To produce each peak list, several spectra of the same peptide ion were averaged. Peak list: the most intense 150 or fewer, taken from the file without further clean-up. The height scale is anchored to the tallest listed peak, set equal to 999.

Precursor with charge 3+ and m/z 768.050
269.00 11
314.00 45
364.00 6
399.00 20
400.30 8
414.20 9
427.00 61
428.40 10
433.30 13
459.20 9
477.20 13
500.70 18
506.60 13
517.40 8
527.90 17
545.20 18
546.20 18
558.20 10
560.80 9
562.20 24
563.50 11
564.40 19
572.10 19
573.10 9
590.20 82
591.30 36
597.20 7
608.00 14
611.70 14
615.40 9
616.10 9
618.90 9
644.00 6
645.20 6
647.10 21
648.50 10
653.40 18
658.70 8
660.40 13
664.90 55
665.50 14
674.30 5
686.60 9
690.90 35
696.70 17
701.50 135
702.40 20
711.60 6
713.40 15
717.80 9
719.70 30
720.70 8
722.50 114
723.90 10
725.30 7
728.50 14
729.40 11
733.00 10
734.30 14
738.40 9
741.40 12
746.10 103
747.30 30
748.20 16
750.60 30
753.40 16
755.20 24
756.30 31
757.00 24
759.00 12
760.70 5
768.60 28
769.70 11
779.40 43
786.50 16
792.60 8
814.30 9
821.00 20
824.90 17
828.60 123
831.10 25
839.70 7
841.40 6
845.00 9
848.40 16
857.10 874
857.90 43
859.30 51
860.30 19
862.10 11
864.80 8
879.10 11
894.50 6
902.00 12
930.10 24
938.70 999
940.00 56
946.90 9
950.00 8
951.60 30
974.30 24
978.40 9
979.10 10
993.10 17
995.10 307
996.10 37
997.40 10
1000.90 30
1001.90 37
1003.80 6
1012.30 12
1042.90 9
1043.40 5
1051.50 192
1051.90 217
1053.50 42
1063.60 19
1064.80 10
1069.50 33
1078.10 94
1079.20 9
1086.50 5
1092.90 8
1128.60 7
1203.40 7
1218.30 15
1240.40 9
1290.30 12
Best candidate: AELLYGVIDNSDFYRNDVAK
Est. probability: 99%
Alternative assignments: none found
Mods: none; Formula: C103H156N26O34; Cleavages seen: 9 of 19; Protein: Phosphoserine aminotransferase (serC, P23721); Protein positions: 273-292; Taxon: Escherichia coli; Stretches of unproven order: A1-E2, N10-A19
Peak identities:
664.90: y11^2
722.50: y12^2
828.60: y14^2
857.10: y15^2
938.70: y16^2
995.10: y17^2
1051.90: y18^2
701.50: y18^3
314.00: b3
427.00: b4
590.20: b5
647.10: b6
746.10: b7
859.30: b8
974.30: b9
1078.10: b19^2
1069.50: b19-H2O^2
562.20: a5
591.30: b5+i
860.30: b8+i

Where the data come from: Sample source (organism): Escherichia coli. Method used for fragmentation: CID. Fragment masses are of low resolution, good to about 0.5 m/z.